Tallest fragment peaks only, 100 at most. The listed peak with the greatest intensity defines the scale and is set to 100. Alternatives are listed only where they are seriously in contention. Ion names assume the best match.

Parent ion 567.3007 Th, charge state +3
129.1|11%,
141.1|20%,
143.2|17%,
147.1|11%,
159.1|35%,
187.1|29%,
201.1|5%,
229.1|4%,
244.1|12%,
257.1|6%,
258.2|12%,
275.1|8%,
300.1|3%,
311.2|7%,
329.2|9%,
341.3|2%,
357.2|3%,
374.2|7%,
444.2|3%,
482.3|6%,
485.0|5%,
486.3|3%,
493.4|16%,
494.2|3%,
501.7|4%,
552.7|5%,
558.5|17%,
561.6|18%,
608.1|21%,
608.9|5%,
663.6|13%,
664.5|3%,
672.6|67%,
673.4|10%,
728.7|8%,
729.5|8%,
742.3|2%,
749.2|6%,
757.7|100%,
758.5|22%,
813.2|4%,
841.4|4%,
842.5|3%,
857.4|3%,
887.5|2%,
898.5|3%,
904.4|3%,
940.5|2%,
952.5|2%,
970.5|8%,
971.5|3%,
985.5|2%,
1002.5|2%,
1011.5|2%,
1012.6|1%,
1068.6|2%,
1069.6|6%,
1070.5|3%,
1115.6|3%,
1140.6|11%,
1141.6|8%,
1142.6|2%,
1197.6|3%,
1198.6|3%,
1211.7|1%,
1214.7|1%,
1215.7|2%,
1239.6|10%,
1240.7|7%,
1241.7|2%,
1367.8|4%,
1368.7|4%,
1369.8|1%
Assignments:
mz,ion
147.1,y1 +K
275.1,y2 +Q
374.2,y3 +V
887.5,y7
444.2,y7++
1002.5,y8 +D
501.7,y8++
1115.6,y9 +L
558.5,y9++
1214.7,y10 +V
608.1,y10++
672.6,y11++ +E
757.7,y13++ +GI
187.1,b2 +GE
244.1,b3 +G
1197.6,b11
129.1,y1-H2O
257.1,y2-H2O
258.2,y2-NH3
952.5,b9-NH3
159.1,a2
329.2,a4 or y8-H2O+++
663.6,y11-H2O++ or b12++
561.6,precursor-H2O+++
1198.6,b11 iso1
Match: GEGIEVLDRDIEVQK
Probability: 99%
Mods: none
Formula: C72H122N20O27
Monoisotopic mass: 1698.8788 Da
Precursor error: +0.8 ppm
Bonds covered: 11 of 14
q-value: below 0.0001
From protein: Liprin-beta-1 (Ppfibp1, Q8C8U0)
Taxon: Mus musculus
Observed mass: 1698.880 Da
Stretches of unproven order: G1-E2, R9-I11

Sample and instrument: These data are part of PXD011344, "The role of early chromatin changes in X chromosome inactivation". This sample is of Mus musculus origin. Experimental condition: strain: TX1072 female embryonic stem cell line or derived clone; material: embryonic stem cell nuclear extract; extract: anti-FLAG immunoprecipitation, on-bead digest. Digestion of the proteins employed trypsin. Run on Orbitrap Fusion, fragmented with HCD. MS2 resolution: low (0.5 m/z tolerance).